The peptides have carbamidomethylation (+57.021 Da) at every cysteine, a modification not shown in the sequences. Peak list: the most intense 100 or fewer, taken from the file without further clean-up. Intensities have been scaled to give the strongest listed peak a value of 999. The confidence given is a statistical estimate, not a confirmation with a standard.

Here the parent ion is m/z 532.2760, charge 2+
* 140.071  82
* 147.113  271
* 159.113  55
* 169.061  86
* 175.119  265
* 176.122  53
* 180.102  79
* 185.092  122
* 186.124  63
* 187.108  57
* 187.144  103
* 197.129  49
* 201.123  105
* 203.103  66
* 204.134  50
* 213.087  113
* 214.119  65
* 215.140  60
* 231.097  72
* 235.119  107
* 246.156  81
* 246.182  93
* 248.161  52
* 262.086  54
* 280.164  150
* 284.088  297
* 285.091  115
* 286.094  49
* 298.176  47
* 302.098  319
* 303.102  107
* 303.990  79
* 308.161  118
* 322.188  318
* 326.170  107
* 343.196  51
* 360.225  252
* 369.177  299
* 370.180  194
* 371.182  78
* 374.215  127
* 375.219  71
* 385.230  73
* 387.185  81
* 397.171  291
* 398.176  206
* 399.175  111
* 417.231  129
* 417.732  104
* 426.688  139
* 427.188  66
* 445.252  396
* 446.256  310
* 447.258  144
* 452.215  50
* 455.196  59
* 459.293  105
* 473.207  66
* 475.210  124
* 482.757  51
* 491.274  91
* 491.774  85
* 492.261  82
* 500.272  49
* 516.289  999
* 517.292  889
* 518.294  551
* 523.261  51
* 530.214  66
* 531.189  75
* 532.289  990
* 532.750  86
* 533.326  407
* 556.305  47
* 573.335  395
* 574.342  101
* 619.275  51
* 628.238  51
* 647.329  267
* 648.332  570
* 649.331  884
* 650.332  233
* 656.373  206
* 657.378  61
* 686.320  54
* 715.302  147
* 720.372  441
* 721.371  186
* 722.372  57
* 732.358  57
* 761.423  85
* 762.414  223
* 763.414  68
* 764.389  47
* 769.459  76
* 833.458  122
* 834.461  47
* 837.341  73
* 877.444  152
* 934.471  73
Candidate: ETIM(+15.99)NVNVK
Estimated confidence: 99%
Formula: C44H78N12O16S
Precursor mass error: -0.5 ppm
Backbone bonds with an ion: 7 of 8
Peak annotations: 147.11 is y1 | 203.10 is a2 | 213.09 is b2-H2O | 231.10 is b2 | 246.18 is y2 | 326.17 is b3-H2O | 343.20 is y3-NH3 | 360.23 is y3 | 385.23 is y7-CH4SO 2+ | 417.23 is y7 2+ | 417.73 is y7 2+ isotope | 459.29 is y4 | 473.21 is b4-H2O | 556.31 is y5-NH3 | 573.34 is y5 | 574.34 is y5 isotope | 656.37 is y6-CH4SO | 657.38 is y6-CH4SO isotope | 686.32 is b6-H2O | 720.37 is y6 | 721.37 is y6 isotope | 722.37 is y6 2nd isotope | 769.46 is y7-CH4SO | 833.46 is y7 | 834.46 is y7 isotope

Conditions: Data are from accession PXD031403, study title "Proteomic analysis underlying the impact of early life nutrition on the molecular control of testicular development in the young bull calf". The sample derives from Bos taurus. Conditions of this sample: material: testes parenchyma. The peptides come from proteins digested with trypsin. Which instrument and fragmentation? Q Exactive and HCD.